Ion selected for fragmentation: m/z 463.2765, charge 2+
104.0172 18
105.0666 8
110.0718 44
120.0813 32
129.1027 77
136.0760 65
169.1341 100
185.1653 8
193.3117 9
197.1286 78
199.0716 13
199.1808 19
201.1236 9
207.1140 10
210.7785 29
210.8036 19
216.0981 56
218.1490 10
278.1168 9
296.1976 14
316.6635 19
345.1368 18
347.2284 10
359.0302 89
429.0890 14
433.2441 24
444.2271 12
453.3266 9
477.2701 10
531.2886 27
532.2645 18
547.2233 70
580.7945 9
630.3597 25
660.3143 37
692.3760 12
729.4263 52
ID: PVVVAQNAK, 98%
Chemical formula: C41H72N12O12
Mass error: -0.9 ppm
Intensity explained: 36%
Backbone bonds with an ion: 4 of 8
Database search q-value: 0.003
Protein: Pyruvate kinase (pyk, P80885)
Residues: 490-498
Protein's organism: Bacillus subtilis
Order not fixed by the main ion series: P1-V2, A5-N7, A8-K9
Annotation: y2 (218.1490) | y5 (531.2886) | y6 (630.3597) | y7 (729.4263) | b2 (197.1286) | b3 (296.1976) | y1-H2O (129.1027) | y2-NH3 (201.1236) | a2 (169.1341)

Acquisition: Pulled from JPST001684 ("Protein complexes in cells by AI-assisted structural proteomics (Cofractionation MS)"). This one is from Bacillus subtilis subsp. subtilis str. 168. Recorded for this sample: strain: 168. Proteolysis was carried out with trypsin. Instrument of acquisition: Q Exactive.